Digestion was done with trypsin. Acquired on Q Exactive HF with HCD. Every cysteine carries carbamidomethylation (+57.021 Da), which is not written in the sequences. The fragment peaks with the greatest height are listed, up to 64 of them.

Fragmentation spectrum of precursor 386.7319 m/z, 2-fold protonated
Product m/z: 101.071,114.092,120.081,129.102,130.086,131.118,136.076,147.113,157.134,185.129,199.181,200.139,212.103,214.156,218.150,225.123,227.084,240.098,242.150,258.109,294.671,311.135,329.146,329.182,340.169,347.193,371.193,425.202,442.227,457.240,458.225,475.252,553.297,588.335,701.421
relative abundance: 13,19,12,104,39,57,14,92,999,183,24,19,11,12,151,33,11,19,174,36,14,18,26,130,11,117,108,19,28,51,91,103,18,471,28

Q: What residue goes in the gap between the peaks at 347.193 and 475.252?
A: The residue matching the gap of 128.059 is glutamine (Q), residue mass 128.059.

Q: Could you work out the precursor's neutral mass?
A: In daltons, 771.449, from (m/z − 1.00728) × 2.

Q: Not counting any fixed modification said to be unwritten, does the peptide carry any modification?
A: No, there is none to report.

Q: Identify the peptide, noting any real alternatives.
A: AILQEAK
Assignment confidence: 99%
Close rivals: none in contention

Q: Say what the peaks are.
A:
157.134 → a(2)
588.335 → y(5)
185.129 → b(2)
242.150 → LQ internal
218.150 → y(2)
329.182 → y(3)-H2O
347.193 → y(3)
371.193 → LQE internal
129.102 → y(1)-H2O
475.252 → y(4)
147.113 → y(1)
458.225 → y(4)-NH3
457.240 → y(4)-H2O
130.086 → y(1)-NH3
258.109 → QE internal
701.421 → y(6)
442.227 → LQEA internal
329.146 → QEA internal
240.098 → QE-H2O internal
200.139 → y(2)-H2O
311.135 → QEA-H2O internal
294.671 → y(5)++
101.071 → Imm-Q
214.156 → LQ-CO internal

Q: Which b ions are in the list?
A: b2.

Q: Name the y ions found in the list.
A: y1, y2, y3, y4, y5 and y6.

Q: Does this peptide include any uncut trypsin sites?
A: No site was missed.

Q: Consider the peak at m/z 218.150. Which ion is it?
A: m/z 218.150, ion y(2), the last 2 residues (AK), charge 1+.